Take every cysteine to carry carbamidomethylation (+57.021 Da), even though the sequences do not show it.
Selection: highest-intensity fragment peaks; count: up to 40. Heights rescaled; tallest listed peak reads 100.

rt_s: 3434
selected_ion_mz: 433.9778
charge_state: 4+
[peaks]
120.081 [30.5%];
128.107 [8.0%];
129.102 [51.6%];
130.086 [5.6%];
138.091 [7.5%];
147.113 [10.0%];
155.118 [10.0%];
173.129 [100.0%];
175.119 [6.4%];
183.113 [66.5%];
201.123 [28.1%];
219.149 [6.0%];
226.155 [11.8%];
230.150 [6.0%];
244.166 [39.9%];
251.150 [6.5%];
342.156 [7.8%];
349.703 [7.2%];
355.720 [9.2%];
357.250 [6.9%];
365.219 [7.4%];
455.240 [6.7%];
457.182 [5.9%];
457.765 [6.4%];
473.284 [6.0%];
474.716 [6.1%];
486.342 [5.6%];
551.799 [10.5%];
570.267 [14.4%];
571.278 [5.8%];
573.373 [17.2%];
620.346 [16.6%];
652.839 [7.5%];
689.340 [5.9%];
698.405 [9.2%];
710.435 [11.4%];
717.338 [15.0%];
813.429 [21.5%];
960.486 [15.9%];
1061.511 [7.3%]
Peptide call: EVTVDTKFN(+0.98)GFHLPK [very strong, 99%]
Mods: deamidation on N9
Monoisotopic mass: 1731.8832 Da
Source protein: Cytochrome P450 2J5 (Cyp2j5, O54749)
Location: 382-396
Neutral mass: 1731.882 Da
Order taken from the database: E1-V4, D5-K7, G10-H12
Peaks accounted for: y_1 = 147.113, y_2 = 244.166, y_3 = 357.250, y_6 = 698.405, y_6(2+) = 349.703, y_7 = 813.429, y_8 = 960.486, y_11(2+) = 652.839, y_1-H2O = 129.102, y_1-NH3 = 130.086, y_2-H2O = 226.155, a_2 = 201.123, internal GFH = 342.156, internal GFHL = 455.240, internal N(+0.98)GFH = 457.182, Imm-F = 120.081

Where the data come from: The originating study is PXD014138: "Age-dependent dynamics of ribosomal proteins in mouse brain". Sample source (organism): Mus musculus. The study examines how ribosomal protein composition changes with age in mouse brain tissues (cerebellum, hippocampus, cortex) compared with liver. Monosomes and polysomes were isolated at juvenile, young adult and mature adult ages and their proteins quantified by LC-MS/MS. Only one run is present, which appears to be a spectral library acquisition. Sample details: strain: CD-1 IGS. Digest: trypsin. Instrument of acquisition: Orbitrap Fusion.